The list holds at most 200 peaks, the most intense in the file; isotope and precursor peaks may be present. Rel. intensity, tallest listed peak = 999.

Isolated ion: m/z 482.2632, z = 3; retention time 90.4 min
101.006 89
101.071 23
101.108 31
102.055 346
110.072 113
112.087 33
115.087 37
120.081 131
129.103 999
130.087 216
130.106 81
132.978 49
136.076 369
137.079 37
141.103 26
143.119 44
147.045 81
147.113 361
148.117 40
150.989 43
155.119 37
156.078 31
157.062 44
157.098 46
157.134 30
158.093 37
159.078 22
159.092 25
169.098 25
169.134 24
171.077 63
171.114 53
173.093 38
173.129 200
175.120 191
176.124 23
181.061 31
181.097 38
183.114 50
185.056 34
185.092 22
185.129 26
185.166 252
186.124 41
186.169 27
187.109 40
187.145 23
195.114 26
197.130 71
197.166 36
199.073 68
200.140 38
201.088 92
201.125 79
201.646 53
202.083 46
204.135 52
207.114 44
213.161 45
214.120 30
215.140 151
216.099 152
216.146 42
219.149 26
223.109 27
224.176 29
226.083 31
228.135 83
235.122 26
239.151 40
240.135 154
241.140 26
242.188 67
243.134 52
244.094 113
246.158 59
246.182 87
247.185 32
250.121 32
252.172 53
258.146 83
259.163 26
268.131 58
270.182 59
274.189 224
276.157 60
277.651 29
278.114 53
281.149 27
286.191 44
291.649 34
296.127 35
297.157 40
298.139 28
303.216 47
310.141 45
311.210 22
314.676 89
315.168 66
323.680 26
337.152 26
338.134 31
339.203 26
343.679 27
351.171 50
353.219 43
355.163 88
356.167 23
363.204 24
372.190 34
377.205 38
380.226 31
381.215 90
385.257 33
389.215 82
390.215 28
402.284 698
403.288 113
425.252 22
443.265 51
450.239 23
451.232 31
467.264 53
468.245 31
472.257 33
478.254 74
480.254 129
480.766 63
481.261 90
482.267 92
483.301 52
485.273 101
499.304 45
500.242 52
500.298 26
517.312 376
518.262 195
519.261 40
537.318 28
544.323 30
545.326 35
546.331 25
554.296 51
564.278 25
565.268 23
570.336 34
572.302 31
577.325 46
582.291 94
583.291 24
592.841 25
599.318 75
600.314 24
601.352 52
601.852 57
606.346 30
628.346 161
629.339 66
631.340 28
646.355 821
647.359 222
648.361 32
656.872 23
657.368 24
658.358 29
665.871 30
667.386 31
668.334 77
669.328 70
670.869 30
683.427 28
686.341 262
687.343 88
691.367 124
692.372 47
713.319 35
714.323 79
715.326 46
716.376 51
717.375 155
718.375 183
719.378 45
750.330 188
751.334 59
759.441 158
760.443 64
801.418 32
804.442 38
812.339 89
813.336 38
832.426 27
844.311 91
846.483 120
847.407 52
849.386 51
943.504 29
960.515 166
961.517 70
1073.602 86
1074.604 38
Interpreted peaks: 147.113 (y(1)) | 303.216 (y(2)) | 402.284 (y(3)) | 201.646 (y(3)++) | 517.312 (y(4)) | 259.163 (y(4)++) | 646.355 (y(5)) | 323.680 (y(5)++) | 759.441 (y(6)) | 380.226 (y(6)++) | 960.515 (y(8)) | 1073.602 (y(9)) | 601.352 (y(10)++) | 665.871 (y(11)++) | 244.094 (b(2)) | 372.190 (b(3)) | 485.273 (b(4)) | 599.318 (b(5)) | 343.679 (b(6)++) | 129.103 (y(1)-H2O) | 130.087 (y(1)-NH3) | 286.191 (y(2)-NH3) | 385.257 (y(3)-NH3) | 499.304 (y(4)-H2O) | 628.346 (y(5)-H2O) | 314.676 (y(5)-H2O++) | 315.168 (y(5)-NH3++) | 592.841 (y(10)-NH3++) | 656.872 (y(11)-H2O++) | 226.083 (b(2)-H2O) | 355.163 (b(3)-NH3) | 467.264 (b(4)-H2O) | 468.245 (b(4)-NH3) | 582.291 (b(5)-NH3) | 291.649 (b(5)-NH3++) | 668.334 (b(6)-H2O) | 669.328 (b(6)-NH3) | 216.099 (a(2)) | 482.267 (parent+++) | 443.265 (internal KLNS) | 101.108 (immonium K) | 102.055 (immonium E) | 112.087 (immonium R-NH3) | 130.106 (y(1)-H2O M+1) | 148.117 (y(1) M+1) | 356.167 (b(3)-NH3 M+1) | 403.288 (y(3) M+1) | 583.291 (b(5)-NH3 M+1) | 601.852 (y(10)++ M+1) | 647.359 (y(5) M+1) | 648.361 (y(5) M+2) | 760.443 (y(6) M+1) | 961.517 (y(8) M+1) | 1074.604 (y(9) M+1)
Possible peptides: {"NEKLNSLEDVRK": "firm"}
Mods: none | Calculated monoisotopic mass: 1443.7682 Da | Precursor mass error: -0.3 ppm | Intensity explained: 44% | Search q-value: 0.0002 | Precursor neutral mass: 1443.768 Da | Residues whose order the peaks leave open: none

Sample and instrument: The sample: organism: human gut metagenome; material: feces; clinical group: healthy. Enzyme: trypsin. The measurements used orbitrap as the mass spectrometer and HCD for fragmentation.